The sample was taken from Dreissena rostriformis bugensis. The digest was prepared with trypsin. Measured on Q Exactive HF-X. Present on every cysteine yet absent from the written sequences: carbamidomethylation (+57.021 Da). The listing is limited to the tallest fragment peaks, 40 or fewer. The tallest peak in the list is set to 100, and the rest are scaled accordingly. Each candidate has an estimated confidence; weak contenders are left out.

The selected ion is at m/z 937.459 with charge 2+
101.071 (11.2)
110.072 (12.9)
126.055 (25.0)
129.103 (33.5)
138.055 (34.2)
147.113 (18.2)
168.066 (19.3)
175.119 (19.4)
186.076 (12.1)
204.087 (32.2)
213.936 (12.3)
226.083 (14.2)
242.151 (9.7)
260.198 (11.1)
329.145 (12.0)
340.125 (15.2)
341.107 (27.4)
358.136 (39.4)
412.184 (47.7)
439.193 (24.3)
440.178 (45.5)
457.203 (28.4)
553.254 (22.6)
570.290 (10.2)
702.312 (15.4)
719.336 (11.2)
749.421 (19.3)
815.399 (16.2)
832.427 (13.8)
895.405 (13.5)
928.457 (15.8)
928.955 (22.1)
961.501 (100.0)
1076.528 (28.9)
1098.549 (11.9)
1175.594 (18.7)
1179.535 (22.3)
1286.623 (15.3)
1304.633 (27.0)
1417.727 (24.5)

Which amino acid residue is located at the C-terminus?
It is lysine (K).

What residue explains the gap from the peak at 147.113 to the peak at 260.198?
gap=113.085; residue=leucine or isoleucine (L/I); residue mass=113.084

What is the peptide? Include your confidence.
QNDVIEVDPDTKEMLK, high

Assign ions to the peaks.
| m/z | ion |
|---|---|
| 101.071 | a1 |
| 129.103 | y1-H2O |
| 147.113 | y1 |
| 226.083 | b2-NH3 |
| 260.198 | y2 |
| 329.145 | internal-NDV |
| 340.125 | b3-H2O |
| 341.107 | b3-NH3 |
| 358.136 | b3 |
| 439.193 | b4-H2O |
| 440.178 | b4-NH3 |
| 457.203 | b4 |
| 553.254 | b5-NH3 |
| 570.290 | b5 |
| 702.312 | internal-PDTKEM |
| 749.421 | y6 |
| 895.405 | b8-H2O |
| 928.457 | prec-H2O^2 |
| 928.955 | prec-NH3^2 |
| 961.501 | y8 |
| 1076.528 | y9 |
| 1175.594 | y10 |
| 1286.623 | y11-H2O |
| 1304.633 | y11 |
| 1417.727 | y12 |

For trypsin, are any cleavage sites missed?
Cleavage was missed after K12, for a total of 1.

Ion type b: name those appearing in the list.
b3, b4 and b5.